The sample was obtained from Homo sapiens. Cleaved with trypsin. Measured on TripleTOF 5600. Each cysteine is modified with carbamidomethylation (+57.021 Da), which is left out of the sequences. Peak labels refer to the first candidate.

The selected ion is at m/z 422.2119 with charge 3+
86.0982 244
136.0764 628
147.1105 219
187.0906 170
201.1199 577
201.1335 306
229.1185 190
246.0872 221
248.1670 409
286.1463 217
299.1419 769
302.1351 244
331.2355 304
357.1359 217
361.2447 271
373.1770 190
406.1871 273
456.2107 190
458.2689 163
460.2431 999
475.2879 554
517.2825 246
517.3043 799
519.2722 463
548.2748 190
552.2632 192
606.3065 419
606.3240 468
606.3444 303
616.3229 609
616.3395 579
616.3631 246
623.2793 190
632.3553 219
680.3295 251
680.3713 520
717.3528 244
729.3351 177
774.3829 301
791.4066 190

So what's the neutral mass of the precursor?
In daltons, 1263.614, from (m/z − 1.00728) × 3.

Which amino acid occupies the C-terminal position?
Lysine (K).

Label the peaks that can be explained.
ion	m/z
Imm-L/I	86.10
y1	147.11
b3	302.14
y3	361.24
b4	373.18
b5-H2O	456.21
y4	475.29
y5	606.32
y6-NH3	717.35
y7-NH3	774.38
y7	791.41

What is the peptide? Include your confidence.
VSDATGQMNLTK
Probability correct: 99%

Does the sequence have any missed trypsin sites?
The peptide contains none.

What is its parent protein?
Macrophage-capping protein (CAPG, P40121), residues 254 to 265.

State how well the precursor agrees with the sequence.
Since the calculated m/z is 422.2116, the error works out to +0.8 ppm.

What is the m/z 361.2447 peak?
The signal at m/z 361.2447 is annotated y3: the last 3 residues (LTK), charge 1+.